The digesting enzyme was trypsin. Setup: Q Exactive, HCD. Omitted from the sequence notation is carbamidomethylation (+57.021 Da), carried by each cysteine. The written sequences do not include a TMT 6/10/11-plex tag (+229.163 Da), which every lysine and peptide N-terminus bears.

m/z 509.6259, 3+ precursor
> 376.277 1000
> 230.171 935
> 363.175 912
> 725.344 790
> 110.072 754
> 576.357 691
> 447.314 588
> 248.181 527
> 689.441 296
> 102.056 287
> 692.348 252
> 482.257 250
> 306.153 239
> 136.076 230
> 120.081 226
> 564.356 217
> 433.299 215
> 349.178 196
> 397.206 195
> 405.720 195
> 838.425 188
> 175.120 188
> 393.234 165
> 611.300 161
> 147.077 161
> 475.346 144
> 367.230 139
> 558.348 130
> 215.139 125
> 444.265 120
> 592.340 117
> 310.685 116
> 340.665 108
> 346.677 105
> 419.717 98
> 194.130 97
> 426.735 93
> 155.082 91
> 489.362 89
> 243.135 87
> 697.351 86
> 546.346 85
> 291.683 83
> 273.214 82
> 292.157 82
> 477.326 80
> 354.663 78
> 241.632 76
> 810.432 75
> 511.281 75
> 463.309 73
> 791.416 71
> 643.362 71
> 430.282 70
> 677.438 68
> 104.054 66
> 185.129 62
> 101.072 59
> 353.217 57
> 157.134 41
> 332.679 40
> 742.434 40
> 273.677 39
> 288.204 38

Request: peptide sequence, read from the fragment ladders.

Given a precursor m/z of 509.6259 and a charge of 3+, the neutral mass equals 1525.856 Da.

y ladder from the C-terminus, baseline water + proton = 19.018:
y1 376.277: +357.259 = K(+229.16)
y2 447.314: +71.037 = A
y3 576.357: +129.043 = E
y4 689.441: +113.084 = L/I
What is left from the last y ion to MH+: 837.42 = a gap that this step does not resolve

b series, N-terminal end first, starting from the mass of a proton (1.007):
b1 367.230: +366.223 = H with the terminal +229.16
b2 482.257: +115.027 = D
b3 611.300: +129.043 = E
b4 725.344: +114.044 = N
b5 838.425: +113.081 = L/I

The peptide that matches is HDENILEAK, with a calculated mass of 1525.851 Da. The ladders do not distinguish L from I.

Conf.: 99%
Ion assignments: 376.277 = y1, 230.171 = whole tag, 363.175 = b4²⁺, 725.344 = b4, 110.072 = immonium H, 576.357 = y3, 447.314 = y2, 689.441 = y4, 102.056 = immonium E, 482.257 = b2, 306.153 = b3²⁺, 838.425 = b5, 611.300 = b3, 367.230 = b1, 558.348 = y3-H2O, 215.139 = internal LE-CO, 419.717 = b5²⁺, 243.135 = internal LE, 697.351 = a4, 354.663 = b4-NH3²⁺, 241.632 = b2²⁺, 810.432 = a5